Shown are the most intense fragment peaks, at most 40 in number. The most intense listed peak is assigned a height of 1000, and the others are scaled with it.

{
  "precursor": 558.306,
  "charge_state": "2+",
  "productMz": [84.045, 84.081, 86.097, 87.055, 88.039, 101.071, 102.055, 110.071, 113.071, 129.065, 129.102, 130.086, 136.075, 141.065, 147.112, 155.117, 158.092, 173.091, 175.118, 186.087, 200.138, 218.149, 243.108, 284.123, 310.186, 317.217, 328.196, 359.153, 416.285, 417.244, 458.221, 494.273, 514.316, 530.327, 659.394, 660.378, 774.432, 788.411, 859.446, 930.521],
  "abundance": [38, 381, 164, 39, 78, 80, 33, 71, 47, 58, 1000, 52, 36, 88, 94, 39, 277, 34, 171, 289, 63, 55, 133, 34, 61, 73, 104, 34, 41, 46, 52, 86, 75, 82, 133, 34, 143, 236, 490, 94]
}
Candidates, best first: {"NAGVDGSVVVAK": 0.99}
Chemical formula: C47H82N14O17 | Theoretical neutral mass: 1114.5982 Da | Share of listed intensity explained: 55% | Cleavages seen: 7 of 11 | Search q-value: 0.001 | Protein: Heat shock protein 60 (AaeL_AAEL011584, A0A1S4FTM1) | Protein positions: 479-490 | Measured neutral mass: 1114.597 Da
Fragment ions: 147.112 -> y1 +K; 218.149 -> y2 +A; 317.217 -> y3 +V; 416.285 -> y4 +V; 774.432 -> y8; 930.521 -> y10 +GV; 186.087 -> b2 +NA; 243.108 -> b3 +G; 129.102 -> y1-H2O; 130.086 -> y1-NH3; 200.138 -> y2-H2O; 87.055 -> a1; 158.092 -> a2; 359.153 -> internal-VDGS; 84.081 -> Imm-K-NH3; 88.039 -> Imm-D

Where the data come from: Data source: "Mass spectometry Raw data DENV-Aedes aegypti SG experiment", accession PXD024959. Species in the dataset: Aedes aegypti and Dengue virus. Protease for the digest: trypsin.